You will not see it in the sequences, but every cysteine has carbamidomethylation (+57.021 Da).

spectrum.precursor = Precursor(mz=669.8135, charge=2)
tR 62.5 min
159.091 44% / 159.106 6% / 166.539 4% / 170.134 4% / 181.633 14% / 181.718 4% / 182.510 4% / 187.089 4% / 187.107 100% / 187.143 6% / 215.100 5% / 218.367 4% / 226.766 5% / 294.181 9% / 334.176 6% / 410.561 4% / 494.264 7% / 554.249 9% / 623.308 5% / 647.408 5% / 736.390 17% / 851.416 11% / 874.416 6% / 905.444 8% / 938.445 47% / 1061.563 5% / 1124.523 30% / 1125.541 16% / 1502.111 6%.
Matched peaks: 294.18 [y2 +FK], 494.26 [y4 +AE], 623.31 [y5 +E], 736.39 [y6 +L], 851.42 [y7 +D], 938.45 [y8 +S], 1124.52 [y9 +W], 215.10 [b2 +DV], 554.25 [y9-17^2+], 187.11 [a2], 159.09 [immonium W]
Peptide: DVWSDLEAEFK [secure]
PTMs: none; Molecular formula: C61H87N13O21; Calculated mass: 1337.6139 Da; Bonds covered: 7 of 10; Neutral mass: 1337.612 Da; Stretches of unproven order: D1-V2, A8-E9, F10-K11

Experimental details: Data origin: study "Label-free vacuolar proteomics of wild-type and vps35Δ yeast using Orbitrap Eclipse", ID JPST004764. This sample is of Saccharomyces cerevisiae origin. Experimental condition: strain: BY4741; material: isolated vacuoles; genotype: wild type; time: stationary phase. Proteolysis: trypsin. MS instrument: Orbitrap Eclipse | fragmentation: HCD.